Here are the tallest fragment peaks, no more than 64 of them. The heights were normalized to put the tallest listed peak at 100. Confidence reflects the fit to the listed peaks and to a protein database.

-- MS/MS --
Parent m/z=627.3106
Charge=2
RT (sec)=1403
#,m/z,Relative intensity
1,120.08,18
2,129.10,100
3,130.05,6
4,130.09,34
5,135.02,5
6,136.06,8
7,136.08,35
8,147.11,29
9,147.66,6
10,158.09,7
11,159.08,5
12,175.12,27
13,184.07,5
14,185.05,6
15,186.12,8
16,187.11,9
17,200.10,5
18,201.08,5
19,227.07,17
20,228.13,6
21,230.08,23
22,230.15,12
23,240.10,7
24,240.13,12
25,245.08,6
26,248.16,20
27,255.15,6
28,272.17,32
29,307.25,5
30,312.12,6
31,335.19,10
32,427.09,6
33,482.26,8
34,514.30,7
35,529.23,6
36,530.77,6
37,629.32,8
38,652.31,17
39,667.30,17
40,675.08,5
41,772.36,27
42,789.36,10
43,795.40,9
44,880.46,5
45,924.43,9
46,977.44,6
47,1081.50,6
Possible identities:
1. (+42.01)-SDAGRKDFSTK (99%)
Modified residues: acetylation on the N-terminus | Monoisotopic mass: 1252.6048 Da | Measured neutral mass: 1252.607 Da
Annotation: y1-H2O = 129.10, y1-NH3 = 130.09, y1 = 147.11, b7 = 772.36, y2 = 248.16, immonium F = 120.08, b2-H2O = 227.07, y2-H2O = 230.15, y3 = 335.19, y4 = 482.26, b2 = 245.08, b5 = 529.23, b1 = 130.05

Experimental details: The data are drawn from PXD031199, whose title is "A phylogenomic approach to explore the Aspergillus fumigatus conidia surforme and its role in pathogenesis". Protease: trypsin. These spectra were measured on Q Exactive HF.